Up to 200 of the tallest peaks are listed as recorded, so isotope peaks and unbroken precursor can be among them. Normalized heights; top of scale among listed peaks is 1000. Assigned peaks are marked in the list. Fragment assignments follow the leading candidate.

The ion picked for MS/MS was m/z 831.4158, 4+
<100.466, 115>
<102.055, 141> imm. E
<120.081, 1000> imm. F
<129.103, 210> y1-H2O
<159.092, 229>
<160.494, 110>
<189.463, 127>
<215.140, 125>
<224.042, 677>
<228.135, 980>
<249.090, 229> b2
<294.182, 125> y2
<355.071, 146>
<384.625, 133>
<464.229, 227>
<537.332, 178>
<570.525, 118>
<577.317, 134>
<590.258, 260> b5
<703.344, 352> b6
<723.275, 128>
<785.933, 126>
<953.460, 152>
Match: TM[+15.9949]LNNIIENNDGPFENSTIQHIFKEIFK - 60%
Measured neutral mass: 3321.634 Da

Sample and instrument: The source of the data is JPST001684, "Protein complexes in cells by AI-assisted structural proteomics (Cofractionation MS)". Sample from Bacillus subtilis subsp. subtilis str. 168. The protein sample was treated with trypsin for digestion. These spectra were measured on Q Exactive.